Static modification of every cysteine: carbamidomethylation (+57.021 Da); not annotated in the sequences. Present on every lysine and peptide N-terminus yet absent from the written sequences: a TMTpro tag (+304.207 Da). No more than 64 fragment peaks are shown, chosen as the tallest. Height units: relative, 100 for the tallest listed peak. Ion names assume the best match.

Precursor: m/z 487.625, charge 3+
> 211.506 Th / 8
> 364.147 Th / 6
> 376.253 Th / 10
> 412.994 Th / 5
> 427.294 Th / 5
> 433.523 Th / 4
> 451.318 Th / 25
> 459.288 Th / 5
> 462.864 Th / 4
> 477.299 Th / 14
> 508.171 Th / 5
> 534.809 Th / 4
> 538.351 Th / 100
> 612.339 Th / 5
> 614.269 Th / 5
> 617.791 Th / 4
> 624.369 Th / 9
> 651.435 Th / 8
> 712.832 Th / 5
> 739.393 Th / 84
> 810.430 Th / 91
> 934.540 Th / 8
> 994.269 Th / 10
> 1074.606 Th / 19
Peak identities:
ion	m/z
y1 +K	451.318
y2 +S	538.351
y3 +I	651.435
b1 +A	376.253
b2 +T	477.299
b3 +F	624.369
b4 +D	739.393
b5 +A	810.430
b2-H2O	459.288
int TFD	364.147
Proposed sequence: ATFDAISK (prob. 99%)
PTMs: only the fixed ones
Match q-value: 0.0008
From protein: Small ribosomal subunit protein uS5 (RPS2, P15880)
Position in protein: 239-246
Protein's organism: Homo sapiens

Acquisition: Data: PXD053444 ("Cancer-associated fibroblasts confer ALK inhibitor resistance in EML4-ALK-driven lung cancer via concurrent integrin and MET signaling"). The biological material was derived from Homo sapiens. Conditions of this sample: run type: fraction series; extract: whole proteome (no phospho-enrichment); tmt channels: vehicle (DMSO) or ALK inhibitor (AL1), monoculture or coculture with fibroblasts, 4 replicates each; fraction: 18. The protease used was trypsin. For these measurements the instrument was Q Exactive.